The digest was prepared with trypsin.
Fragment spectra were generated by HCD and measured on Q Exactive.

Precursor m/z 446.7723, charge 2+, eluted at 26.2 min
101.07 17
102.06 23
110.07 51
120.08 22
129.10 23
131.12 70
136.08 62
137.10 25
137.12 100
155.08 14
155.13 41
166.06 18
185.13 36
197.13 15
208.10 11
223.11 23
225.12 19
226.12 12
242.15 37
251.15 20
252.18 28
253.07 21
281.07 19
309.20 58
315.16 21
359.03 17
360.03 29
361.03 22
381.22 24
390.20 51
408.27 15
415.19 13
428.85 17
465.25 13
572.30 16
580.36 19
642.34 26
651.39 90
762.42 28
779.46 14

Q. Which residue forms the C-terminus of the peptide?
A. Residue: lysine (K).

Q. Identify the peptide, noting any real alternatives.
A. {"LQATAVGPK(+8.01)": "confident"}

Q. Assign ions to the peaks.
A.
155.13,y1
252.18,y2
309.20,y3
408.27,y4
580.36,y6
651.39,y7
779.46,y8
242.15,b2
137.12,y1-H2O
762.42,y8-NH3
381.22,y8-H2O++
225.12,b2-NH3
101.07,Imm-Q

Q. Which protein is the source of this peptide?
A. Amyloid beta precursor protein binding family B member 1 (APBB1, O00213, Homo sapiens), residues 40 to 48.